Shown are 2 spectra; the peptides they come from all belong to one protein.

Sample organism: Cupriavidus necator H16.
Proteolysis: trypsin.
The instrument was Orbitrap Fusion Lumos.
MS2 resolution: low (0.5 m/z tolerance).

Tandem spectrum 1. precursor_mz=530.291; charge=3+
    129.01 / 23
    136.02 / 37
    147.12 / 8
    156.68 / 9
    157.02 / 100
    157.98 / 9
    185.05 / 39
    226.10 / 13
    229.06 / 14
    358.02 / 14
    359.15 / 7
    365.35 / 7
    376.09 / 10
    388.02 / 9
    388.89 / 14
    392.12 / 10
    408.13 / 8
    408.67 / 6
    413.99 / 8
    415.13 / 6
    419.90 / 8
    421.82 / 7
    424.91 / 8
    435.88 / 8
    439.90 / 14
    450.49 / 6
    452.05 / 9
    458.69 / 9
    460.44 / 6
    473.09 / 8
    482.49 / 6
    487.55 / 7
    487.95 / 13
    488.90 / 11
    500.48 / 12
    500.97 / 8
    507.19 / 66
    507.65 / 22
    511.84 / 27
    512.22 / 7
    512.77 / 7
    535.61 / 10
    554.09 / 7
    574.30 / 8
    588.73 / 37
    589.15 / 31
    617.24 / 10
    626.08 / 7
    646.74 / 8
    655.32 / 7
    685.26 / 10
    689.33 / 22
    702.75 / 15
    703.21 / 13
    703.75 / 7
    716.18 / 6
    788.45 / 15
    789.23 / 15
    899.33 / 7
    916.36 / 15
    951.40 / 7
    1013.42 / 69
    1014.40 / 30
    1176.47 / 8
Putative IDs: {"AILDYPQVDADLKK": "99%"}
Assigned peaks: 147.12 (y1 +K), 388.02 (y3 +LK), 574.30 (y5 +AD), 689.33 (y6 +D), 788.45 (y7 +V), 916.36 (y8 +Q), 458.69 (y8^2), 1013.42 (y9 +P), 507.19 (y9^2), 1176.47 (y10 +Y), 588.73 (y10^2), 646.74 (y11^2 +D), 702.75 (y12^2 +L), 185.05 (b2 +AI), 129.01 (y1-H2O), 899.33 (y8-NH3), 655.32 (b6-H2O), 392.12 (b7-H2O^2), 157.02 (a2), 136.02 (immonium Y), 1014.40 (y9 13C)

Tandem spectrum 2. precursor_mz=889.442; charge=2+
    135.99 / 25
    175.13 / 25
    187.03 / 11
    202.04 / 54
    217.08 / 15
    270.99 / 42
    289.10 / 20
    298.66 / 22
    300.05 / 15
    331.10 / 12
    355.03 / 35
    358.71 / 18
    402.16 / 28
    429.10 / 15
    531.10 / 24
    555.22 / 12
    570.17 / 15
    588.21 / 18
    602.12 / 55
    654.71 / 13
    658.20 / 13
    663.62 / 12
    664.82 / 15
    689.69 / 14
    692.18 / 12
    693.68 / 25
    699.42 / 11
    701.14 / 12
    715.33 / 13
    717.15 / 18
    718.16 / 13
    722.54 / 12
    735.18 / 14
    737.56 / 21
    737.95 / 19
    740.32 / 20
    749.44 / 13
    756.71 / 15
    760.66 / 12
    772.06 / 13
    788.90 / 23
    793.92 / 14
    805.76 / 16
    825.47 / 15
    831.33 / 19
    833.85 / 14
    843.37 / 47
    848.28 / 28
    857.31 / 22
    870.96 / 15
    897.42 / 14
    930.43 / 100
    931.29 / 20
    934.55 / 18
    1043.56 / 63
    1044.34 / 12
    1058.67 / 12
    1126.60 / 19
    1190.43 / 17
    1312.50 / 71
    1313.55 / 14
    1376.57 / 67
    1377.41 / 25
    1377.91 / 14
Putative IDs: {"NSSLGEM[Oxidation]ISQLAEAGVR": "99%"}
Assigned peaks: 175.13 (y1 +R), 331.10 (y3 +GV), 531.10 (y5 +EA), 602.12 (y6 +A), 715.33 (y7 +L), 843.37 (y8 +Q), 930.43 (y9 +S), 1043.56 (y10 +I), 1190.43 (y11 +M[Oxidation]), 788.90 (y15^2), 202.04 (b2 +NS), 289.10 (b3 +S), 588.21 (b6 +LGE), 735.18 (b7 +M[Oxidation]), 848.28 (b8 +I), 270.99 (b3-H2O), 570.17 (b6-H2O), 717.15 (b7-H2O), 831.33 (b8-NH3), 402.16 (b4 or y4), 1376.57 (y13 or b13), 931.29 (y9 13C)

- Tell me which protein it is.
  Phosphoenolpyruvate synthase (ppsA, Q0KA33).

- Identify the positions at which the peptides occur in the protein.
  NSSLGEMISQLAEAGVR (29-45), AILDYPQVDADLKK (529-542).

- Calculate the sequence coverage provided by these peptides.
  A total of 31 of 794 residues (4%).